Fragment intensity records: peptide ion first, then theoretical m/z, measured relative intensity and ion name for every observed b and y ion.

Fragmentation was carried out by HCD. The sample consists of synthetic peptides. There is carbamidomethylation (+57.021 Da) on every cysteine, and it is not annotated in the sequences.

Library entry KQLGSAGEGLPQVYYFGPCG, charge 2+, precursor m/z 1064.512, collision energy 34
m=236.07 i=53.1 (y2+)
m=257.16 i=3.1 (b2+)
m=333.12 i=100.0 (y3+)
m=370.24 i=4.4 (b3+)
m=390.14 i=43.0 (y4+)
m=427.27 i=1.8 (b4+)
m=514.30 i=1.9 (b5+)
m=519.78 i=0.9 (b11++)
m=537.21 i=9.0 (y5+)
m=583.81 i=1.2 (b12++)
m=585.34 i=3.1 (b6+)
m=633.35 i=1.1 (b13++)
m=642.36 i=1.6 (b7+)
m=700.28 i=1.6 (y6+)
m=771.40 i=3.6 (b8+)
m=796.41 i=0.9 (b15++)
m=828.42 i=6.2 (b9+)
m=941.51 i=15.4 (b10+)

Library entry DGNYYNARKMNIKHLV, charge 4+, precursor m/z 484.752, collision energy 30
m=118.09 i=44.4 (y1+)
m=173.06 i=34.3 (b2+)
m=231.17 i=41.5 (y2+)
m=287.10 i=17.2 (b3+)
m=305.21 i=2.9 (y5++)
m=368.23 i=27.9 (y3+)
m=403.91 i=6.9 (y10+++)
m=441.93 i=59.9 (y11+++)
m=496.28 i=81.7 (y12+++)
m=550.64 i=100.0 (y13+++)
m=588.65 i=42.9 (y14+++)
m=605.37 i=21.2 (y10++)
m=607.66 i=29.9 (y15+++)
m=662.39 i=36.6 (y11++)
m=723.45 i=6.0 (y6+)
m=743.92 i=34.0 (y12++)
m=825.45 i=7.9 (y13++)

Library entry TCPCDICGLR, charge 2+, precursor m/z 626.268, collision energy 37
m=175.12 i=13.0 (y1+)
m=262.09 i=14.7 (b2+)
m=288.20 i=1.9 (y2+)
m=345.22 i=6.5 (y3+)
m=359.14 i=0.3 (b3+)
m=447.20 i=1.3 (y7++)
m=495.73 i=15.2 (y8++)
m=505.26 i=13.5 (y4+)
m=575.74 i=0.4 (y9++)
m=618.34 i=39.9 (y5+)
m=733.37 i=28.2 (y6+)
m=893.40 i=40.5 (y7+)
m=990.45 i=100.0 (y8+)

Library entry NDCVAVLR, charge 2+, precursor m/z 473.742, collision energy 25
m=175.12 i=16.2 (y1+)
m=230.08 i=40.5 (b2+)
m=288.20 i=17.8 (y2+)
m=359.21 i=13.4 (y6++)
m=387.27 i=21.5 (y3+)
m=390.11 i=28.9 (b3+)
m=416.72 i=7.6 (y7++)
m=458.31 i=100.0 (y4+)
m=489.18 i=5.6 (b4+)
m=557.38 i=60.0 (y5+)
m=560.21 i=3.9 (b5+)
m=659.28 i=1.3 (b6+)
m=717.41 i=65.5 (y6+)
m=832.43 i=10.2 (y7+)

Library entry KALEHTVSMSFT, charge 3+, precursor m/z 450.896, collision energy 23
m=120.07 i=100.0 (y1+)
m=200.14 i=1.0 (b2+)
m=267.13 i=12.6 (y2+)
m=290.17 i=4.5 (b5++)
m=313.22 i=0.6 (b3+)
m=340.69 i=6.9 (b6++)
m=390.22 i=7.2 (b7++)
m=433.74 i=19.2 (b8++)
m=442.27 i=2.1 (b4+)
m=499.26 i=18.1 (b9++)
m=542.78 i=72.0 (b10++)
m=579.32 i=7.3 (b5+)
m=616.31 i=18.0 (b11++)
m=680.37 i=3.2 (b6+)
m=779.44 i=7.4 (b7+)
m=866.47 i=4.8 (b8+)
m=997.51 i=3.1 (b9+)
m=1084.55 i=11.5 (b10+)

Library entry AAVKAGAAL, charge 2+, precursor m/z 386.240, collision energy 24
m=132.10 i=72.4 (y1+)
m=143.08 i=35.3 (b2+)
m=203.14 i=20.8 (y2+)
m=242.15 i=4.6 (b3+)
m=274.18 i=0.7 (y3+)
m=285.17 i=2.8 (b7++)
m=315.20 i=8.3 (y7++)
m=320.69 i=5.3 (b8++)
m=331.20 i=0.6 (y4+)
m=350.72 i=4.1 (y8++)
m=370.24 i=1.7 (b4+)
m=402.23 i=5.4 (y5+)
m=498.30 i=27.3 (b6+)
m=530.33 i=37.3 (y6+)
m=569.34 i=49.1 (b7+)
m=629.40 i=100.0 (y7+)
m=640.38 i=83.3 (b8+)
m=700.44 i=17.8 (y8+)

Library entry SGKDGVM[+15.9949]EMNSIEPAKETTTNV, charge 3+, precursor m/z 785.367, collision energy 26
m=232.13 i=32.7 (y2+)
m=333.18 i=11.6 (y3+)
m=410.68 i=9.8 (b8++)
m=480.75 i=42.2 (y9++)
m=533.22 i=16.3 (b10++)
m=576.74 i=32.7 (b11++)
m=633.28 i=18.1 (b12++)
m=691.31 i=16.5 (b7+)
m=697.80 i=44.6 (b13++)
m=820.35 i=24.3 (b8+)
m=951.39 i=18.4 (b9+)
m=955.45 i=13.6 (y17++)
m=960.50 i=100.0 (y9+)
m=1011.46 i=17.4 (b19++)
m=1061.99 i=11.9 (b20++)
m=1089.54 i=57.3 (y10+)
m=1119.01 i=27.7 (b21++)
m=1152.47 i=18.3 (b11+)
m=1265.55 i=12.3 (b12+)
m=1394.59 i=28.9 (b13+)

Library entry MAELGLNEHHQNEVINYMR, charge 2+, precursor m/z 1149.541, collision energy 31
m=175.12 i=48.2 (y1+)
m=203.08 i=23.4 (b2+)
m=306.16 i=19.2 (y2+)
m=332.13 i=50.5 (b3+)
m=445.21 i=7.0 (b4+)
m=469.22 i=19.8 (y3+)
m=502.23 i=18.7 (b5+)
m=583.27 i=57.5 (y4+)
m=615.32 i=9.9 (b6+)
m=652.31 i=9.6 (y10++)
m=696.35 i=37.5 (y5+)
m=720.84 i=22.3 (y11++)
m=729.36 i=4.4 (b7+)
m=785.36 i=7.0 (y12++)
m=795.42 i=34.3 (y6+)
m=801.87 i=4.5 (b14++)
m=842.39 i=20.9 (y13++)
m=858.40 i=17.0 (b8+)
m=898.93 i=10.3 (y14++)
m=915.43 i=4.4 (b16++)
m=924.46 i=21.5 (y7+)
m=927.44 i=22.9 (y15++)
m=983.98 i=25.7 (y16++)
m=995.46 i=38.1 (b9+)
m=1038.50 i=45.7 (y8+)
m=1048.50 i=5.4 (y17++)
m=1132.52 i=58.3 (b10+)
m=1166.56 i=75.2 (y9+)
m=1260.58 i=9.5 (b11+)
m=1303.62 i=100.0 (y10+)
m=1374.62 i=5.4 (b12+)
m=1440.68 i=41.3 (y11+)
m=1503.66 i=7.3 (b13+)
m=1569.72 i=8.4 (y12+)
m=1602.73 i=9.3 (b14+)
m=1683.77 i=15.3 (y13+)